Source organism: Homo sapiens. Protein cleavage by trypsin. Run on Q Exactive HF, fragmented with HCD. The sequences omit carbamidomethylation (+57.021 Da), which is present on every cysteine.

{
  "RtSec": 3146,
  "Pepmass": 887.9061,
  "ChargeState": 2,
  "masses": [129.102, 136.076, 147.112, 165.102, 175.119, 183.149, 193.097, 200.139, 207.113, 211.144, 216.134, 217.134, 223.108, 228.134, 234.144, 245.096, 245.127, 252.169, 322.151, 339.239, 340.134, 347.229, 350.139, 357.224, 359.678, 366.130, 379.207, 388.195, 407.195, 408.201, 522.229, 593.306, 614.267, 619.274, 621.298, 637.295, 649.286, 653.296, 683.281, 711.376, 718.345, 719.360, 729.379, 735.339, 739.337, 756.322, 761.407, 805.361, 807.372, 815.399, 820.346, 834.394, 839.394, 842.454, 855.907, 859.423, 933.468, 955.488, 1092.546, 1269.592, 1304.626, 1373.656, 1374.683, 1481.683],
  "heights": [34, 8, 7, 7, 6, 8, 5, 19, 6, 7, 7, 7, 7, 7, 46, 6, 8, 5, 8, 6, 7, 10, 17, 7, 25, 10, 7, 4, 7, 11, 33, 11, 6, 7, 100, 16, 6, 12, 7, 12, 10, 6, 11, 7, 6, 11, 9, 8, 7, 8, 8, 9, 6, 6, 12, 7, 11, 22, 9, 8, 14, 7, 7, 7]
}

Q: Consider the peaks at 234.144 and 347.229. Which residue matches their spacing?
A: The residue matching the gap of 113.085 is leucine or isoleucine (L/I), residue mass 113.084.

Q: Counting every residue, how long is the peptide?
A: 15 amino acid residues.

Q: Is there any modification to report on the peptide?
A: Yes. To be listed: oxidation on M3.

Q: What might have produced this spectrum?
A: PPM[+15.9949]EPDHPFYSNISK
Estimated confidence: 95%

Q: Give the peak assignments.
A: 147.112 y1; 234.144 y2; 347.229 y3; 711.376 y6; 955.488 y8; 1092.546 y9; 1304.626 y11; 839.394 y14²⁺; 683.281 b6; 820.346 b7; 614.267 b10²⁺; 129.102 y1-H2O; 216.134 y2-H2O; 407.195 b4-CH4SO; 619.274 b6-CH4SO; 855.907 precursor-CH4SO²⁺; 136.076 imm(Y)

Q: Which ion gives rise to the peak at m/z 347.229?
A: The peak at m/z 347.229 comes from y3, that is, the last 3 residues (ISK), charge 1+.

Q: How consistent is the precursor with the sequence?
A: Since the calculated m/z is 887.9089, the error works out to -3.1 ppm.

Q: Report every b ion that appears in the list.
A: b6, b7 and b10.